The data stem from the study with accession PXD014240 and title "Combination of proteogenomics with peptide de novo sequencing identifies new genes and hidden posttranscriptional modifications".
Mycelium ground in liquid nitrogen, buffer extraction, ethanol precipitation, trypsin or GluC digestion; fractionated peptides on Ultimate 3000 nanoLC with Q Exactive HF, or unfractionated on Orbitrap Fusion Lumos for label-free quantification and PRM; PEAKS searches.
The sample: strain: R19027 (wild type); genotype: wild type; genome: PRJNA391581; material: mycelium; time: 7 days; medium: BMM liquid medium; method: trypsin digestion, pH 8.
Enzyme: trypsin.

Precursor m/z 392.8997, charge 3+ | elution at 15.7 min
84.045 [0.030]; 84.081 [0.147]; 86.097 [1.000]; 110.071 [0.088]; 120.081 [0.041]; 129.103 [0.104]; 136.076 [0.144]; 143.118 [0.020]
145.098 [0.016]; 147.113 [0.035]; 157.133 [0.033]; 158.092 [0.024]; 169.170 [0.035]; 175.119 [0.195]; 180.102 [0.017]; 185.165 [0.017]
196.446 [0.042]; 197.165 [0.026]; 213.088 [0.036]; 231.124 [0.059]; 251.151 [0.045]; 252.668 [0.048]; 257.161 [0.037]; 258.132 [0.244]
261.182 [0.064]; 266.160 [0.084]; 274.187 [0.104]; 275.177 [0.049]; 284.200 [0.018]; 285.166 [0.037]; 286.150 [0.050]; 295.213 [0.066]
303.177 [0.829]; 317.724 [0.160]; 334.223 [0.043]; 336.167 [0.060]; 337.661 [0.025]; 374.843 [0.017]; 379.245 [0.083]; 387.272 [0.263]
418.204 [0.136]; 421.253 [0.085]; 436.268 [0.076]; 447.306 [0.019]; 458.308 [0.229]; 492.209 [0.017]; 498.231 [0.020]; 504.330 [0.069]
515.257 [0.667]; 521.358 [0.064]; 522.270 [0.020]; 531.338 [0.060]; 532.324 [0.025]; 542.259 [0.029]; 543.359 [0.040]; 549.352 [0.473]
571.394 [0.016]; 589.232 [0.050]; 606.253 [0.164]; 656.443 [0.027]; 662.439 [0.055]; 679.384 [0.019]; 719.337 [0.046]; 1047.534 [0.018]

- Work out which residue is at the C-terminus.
  R, arginine.

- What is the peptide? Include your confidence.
  KHLGLIPDQR
Probability: 99%
Lower-ranked matches: none found

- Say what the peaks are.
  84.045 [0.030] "Imm-Q-NH3"; 84.081 [0.147] "Imm-K-NH3"; 86.097 [1.000] "Imm-L/I"; 110.071 [0.088] "Imm-H"; 120.081 [0.041] "?"; 129.103 [0.104] "?"; 136.076 [0.144] "?"; 143.118 [0.020] "?"
145.098 [0.016] "?"; 147.113 [0.035] "?"; 157.133 [0.033] "?"; 158.092 [0.024] "y1-NH3"; 169.170 [0.035] "?"; 175.119 [0.195] "y1"; 180.102 [0.017] "?"; 185.165 [0.017] "?"
196.446 [0.042] "?"; 197.165 [0.026] "?"; 213.088 [0.036] "internal PD"; 231.124 [0.059] "?"; 251.151 [0.045] "internal HL"; 252.668 [0.048] "?"; 257.161 [0.037] "?"; 258.132 [0.244] "y4 2+"
261.182 [0.064] "?"; 266.160 [0.084] "b2"; 274.187 [0.104] "?"; 275.177 [0.049] "b5 2+"; 284.200 [0.018] "internal LGL"; 285.166 [0.037] "y2-H2O"; 286.150 [0.050] "y2-NH3"; 295.213 [0.066] "?"
303.177 [0.829] "y2"; 317.724 [0.160] "?"; 334.223 [0.043] "?"; 336.167 [0.060] "?"; 337.661 [0.025] "?"; 374.843 [0.017] "?"; 379.245 [0.083] "b3"; 387.272 [0.263] "?"
418.204 [0.136] "y3"; 421.253 [0.085] "internal HLGL"; 436.268 [0.076] "b4"; 447.306 [0.019] "?"; 458.308 [0.229] "?"; 492.209 [0.017] "?"; 498.231 [0.020] "y4-NH3"; 504.330 [0.069] "?"
515.257 [0.667] "y4"; 521.358 [0.064] "a5"; 522.270 [0.020] "?"; 531.338 [0.060] "b5-H2O"; 532.324 [0.025] "b5-NH3"; 542.259 [0.029] "?"; 543.359 [0.040] "?"; 549.352 [0.473] "b5"
571.394 [0.016] "?"; 589.232 [0.050] "?"; 606.253 [0.164] "?"; 656.443 [0.027] "?"; 662.439 [0.055] "b6"; 679.384 [0.019] "?"; 719.337 [0.046] "?"; 1047.534 [0.018] "?"
Looks chimeric with: KM[Oxidation]SENLAIVR, 3+, precursor 392.88. Ions: y2 274.187, y3 387.272, y4 458.308, b4 492.209, y5 571.394, b5 606.253, b6 719.337